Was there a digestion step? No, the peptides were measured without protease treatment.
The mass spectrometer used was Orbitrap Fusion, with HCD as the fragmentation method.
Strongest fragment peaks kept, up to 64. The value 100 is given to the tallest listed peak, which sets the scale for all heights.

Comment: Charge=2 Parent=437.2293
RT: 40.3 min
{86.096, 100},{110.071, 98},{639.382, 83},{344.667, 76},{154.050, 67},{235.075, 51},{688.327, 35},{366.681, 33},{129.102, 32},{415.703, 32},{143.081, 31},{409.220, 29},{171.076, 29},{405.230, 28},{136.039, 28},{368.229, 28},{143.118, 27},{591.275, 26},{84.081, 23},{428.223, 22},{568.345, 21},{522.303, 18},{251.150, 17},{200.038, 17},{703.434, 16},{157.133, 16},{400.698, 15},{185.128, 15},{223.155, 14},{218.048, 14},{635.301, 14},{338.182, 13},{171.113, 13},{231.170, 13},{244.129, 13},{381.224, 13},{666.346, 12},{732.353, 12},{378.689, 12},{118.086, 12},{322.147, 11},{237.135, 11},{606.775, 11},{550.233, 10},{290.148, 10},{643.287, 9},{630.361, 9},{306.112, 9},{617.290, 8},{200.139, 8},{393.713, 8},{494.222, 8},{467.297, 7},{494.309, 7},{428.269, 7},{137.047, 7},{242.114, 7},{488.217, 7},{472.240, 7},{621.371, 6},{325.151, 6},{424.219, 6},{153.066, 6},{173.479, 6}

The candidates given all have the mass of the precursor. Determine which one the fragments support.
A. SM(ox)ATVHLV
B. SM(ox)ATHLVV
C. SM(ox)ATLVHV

Select A (SM(ox)ATVHLV).

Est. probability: 99%
Peak labels: {"86.10": "immonium L/I", "110.07": "immonium H", "639.38": "y6", "235.08": "b2", "409.22": "internal ATVH", "171.08": "b2-64", "405.23": "parent-64^2", "368.23": "y3", "428.22": "parent-18^2", "568.35": "y5", "338.18": "internal TVH", "231.17": "y2", "378.69": "b7^2", "118.09": "y1", "322.15": "b6^2", "643.29": "b6", "306.11": "b3", "393.71": "y7^2", "467.30": "y4", "242.11": "b3-64", "488.22": "b5-18", "621.37": "y6-18"}